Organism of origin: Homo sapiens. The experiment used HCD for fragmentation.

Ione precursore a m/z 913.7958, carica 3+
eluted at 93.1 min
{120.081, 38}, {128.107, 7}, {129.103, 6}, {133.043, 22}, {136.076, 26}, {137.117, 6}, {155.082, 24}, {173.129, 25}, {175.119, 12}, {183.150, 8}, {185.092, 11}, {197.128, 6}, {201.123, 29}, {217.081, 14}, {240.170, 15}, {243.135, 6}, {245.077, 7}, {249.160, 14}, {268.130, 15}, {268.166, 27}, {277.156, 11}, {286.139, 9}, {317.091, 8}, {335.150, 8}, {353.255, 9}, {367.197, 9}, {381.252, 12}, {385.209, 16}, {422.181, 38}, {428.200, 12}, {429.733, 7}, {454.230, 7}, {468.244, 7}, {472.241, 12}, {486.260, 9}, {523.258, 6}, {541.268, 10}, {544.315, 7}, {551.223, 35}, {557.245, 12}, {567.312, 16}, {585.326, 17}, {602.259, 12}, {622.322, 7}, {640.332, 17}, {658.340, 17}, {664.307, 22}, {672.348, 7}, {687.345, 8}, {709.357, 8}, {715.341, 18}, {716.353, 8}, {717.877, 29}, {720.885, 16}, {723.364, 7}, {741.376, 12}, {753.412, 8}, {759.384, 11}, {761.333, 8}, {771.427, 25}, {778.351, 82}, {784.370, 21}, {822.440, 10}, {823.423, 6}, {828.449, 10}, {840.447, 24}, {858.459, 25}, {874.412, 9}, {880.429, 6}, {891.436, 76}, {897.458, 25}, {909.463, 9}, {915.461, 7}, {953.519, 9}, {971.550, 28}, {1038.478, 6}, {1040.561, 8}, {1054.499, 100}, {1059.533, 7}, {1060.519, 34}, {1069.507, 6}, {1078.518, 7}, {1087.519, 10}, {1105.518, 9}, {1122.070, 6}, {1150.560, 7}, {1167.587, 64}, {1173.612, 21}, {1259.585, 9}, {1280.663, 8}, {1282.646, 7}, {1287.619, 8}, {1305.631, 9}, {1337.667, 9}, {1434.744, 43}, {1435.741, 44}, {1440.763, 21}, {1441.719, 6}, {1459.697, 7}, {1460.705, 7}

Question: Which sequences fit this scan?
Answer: VTPSTVSSVISSC(cam)PGLLYLNLESC(cam)R [0.99]

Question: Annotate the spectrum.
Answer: {"y1": 175.119, "y2": 335.150, "y3": 422.181, "y4": 551.223, "y5": 664.307, "y6": 778.351, "y7": 891.436, "y8": 1054.499, "y9": 1167.587, "y10": 1280.663, "y11": 1337.667, "y12": 1434.744, "y12^2+": 717.877, "b2": 201.123, "b4": 385.209, "b5": 486.260, "b6": 585.326, "b7": 672.348, "b8": 759.384, "b9": 858.459, "b10": 971.550, "b13": 1305.631, "b15": 1459.697, "y6-NH3": 761.333, "y7-NH3": 874.412, "y9-NH3": 1150.560, "y12-NH3^2+": 709.357, "y19-NH3^2+": 1069.507, "b4-H2O": 367.197, "b5-H2O": 468.244, "b6-H2O": 567.312, "b8-H2O": 741.376, "b9-H2O": 840.447, "b10-H2O": 953.519, "b11-H2O": 1040.561, "b13-H2O": 1287.619, "b15-H2O": 1441.719, "a2": 173.129, "int PG": 155.082, "int PS": 185.092, "int ES": 217.081, "int LE": 243.135, "int LY-CO": 249.160, "int TPS-H2O": 268.130, "int PGL": 268.166, "int LY": 277.156, "int TPS": 286.139, "int PGLL": 381.252, "int C(cam)PGL": 428.200, "int PSTVS": 472.241, "int PGLLY": 544.315, "imm(C(cam))": 133.043, "imm(Y)": 136.076, "y12 M+1": 1435.741, "b15 M+1": 1460.705}

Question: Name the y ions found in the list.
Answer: y1, y2, y3, y4, y5, y6, y7, y8, y9, y10, y11 and y12.